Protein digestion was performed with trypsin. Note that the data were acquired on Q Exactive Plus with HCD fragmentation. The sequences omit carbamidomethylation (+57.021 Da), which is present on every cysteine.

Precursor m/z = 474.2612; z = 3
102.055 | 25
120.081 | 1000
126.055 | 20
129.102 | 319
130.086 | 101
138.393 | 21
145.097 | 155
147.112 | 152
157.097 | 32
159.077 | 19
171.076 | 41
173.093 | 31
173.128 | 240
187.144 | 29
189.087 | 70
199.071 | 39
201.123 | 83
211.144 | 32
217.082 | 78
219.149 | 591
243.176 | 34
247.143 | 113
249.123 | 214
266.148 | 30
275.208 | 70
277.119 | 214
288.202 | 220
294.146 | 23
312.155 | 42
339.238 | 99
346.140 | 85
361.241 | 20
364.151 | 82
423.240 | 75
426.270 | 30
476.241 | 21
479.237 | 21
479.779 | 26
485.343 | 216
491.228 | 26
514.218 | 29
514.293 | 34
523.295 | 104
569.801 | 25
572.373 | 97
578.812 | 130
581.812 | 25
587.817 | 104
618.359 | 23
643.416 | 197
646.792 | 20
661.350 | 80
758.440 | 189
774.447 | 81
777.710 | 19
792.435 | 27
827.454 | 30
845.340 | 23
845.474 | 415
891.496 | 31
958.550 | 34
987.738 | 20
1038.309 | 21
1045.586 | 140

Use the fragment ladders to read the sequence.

A neutral mass of 1419.762 Da follows from the precursor at m/z 474.2612 with charge 3+.

The y-ion series, read from the C-terminus, with a start of 19.018 (water plus a proton):
y1 147.112: +128.094 = K
y2 275.208: +128.096 = K
y4 485.343: +210.135 = maybe L/I + P; order not shown
y5 572.373: +87.030 = S
y6 643.416: +71.043 = A
y7 758.440: +115.024 = D
y8 845.474: +87.034 = S
y9 958.550: +113.076 = L/I
y10 1045.586: +87.036 = S
From the last y ion to the intact peptide (MH+): 375.18 = a stretch of undetermined residues

What the steps support is [gap 375.18]SLSDAS[gap 210.135]KK; they leave the rest open. I and L are not distinguished.

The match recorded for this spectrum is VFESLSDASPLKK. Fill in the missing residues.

VFE weighs 375.179, for the gap of 375.18.
PL weighs 210.137, for the gap of 210.135.
Its calculated mass is 1419.761 Da, and the precursor gives 1419.762.

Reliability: 0.99
Annotation: 102.055 [imm E] | 120.081 [imm F] | 129.102 [y(1)-18] | 130.086 [y(1)-17] | 147.112 [y(1)] | 159.077 [int(AS)] | 173.128 [int(SL-28)] | 189.087 [int(ES-28)] | 199.071 [int(ES-18)] | 201.123 [int(SL)] | 211.144 [int(PL)] | 217.082 [int(ES)] | 219.149 [a(2)] | 243.176 [y(4)^2+] | 247.143 [b(2)] | 249.123 [int(FE-28)] | 275.208 [y(2)] | 277.119 [int(FE)] | 339.238 [int(PLK)] | 346.140 [int(FES-18)] | 364.151 [int(FES)] | 423.240 [y(8)^2+] | 426.270 [int(SPLK)] | 479.779 [y(9)^2+] | 485.343 [y(4)] | 514.293 [y(10)-18^2+] | 523.295 [y(10)^2+] | 572.373 [y(5)] | 578.812 [y(11)-18^2+] | 587.817 [y(11)^2+] | 643.416 [y(6)] | 661.350 [y(12)^2+] | 758.440 [y(7)] | 827.454 [y(8)-18] | 845.474 [y(8)] | 958.550 [y(9)] | 1045.586 [y(10)]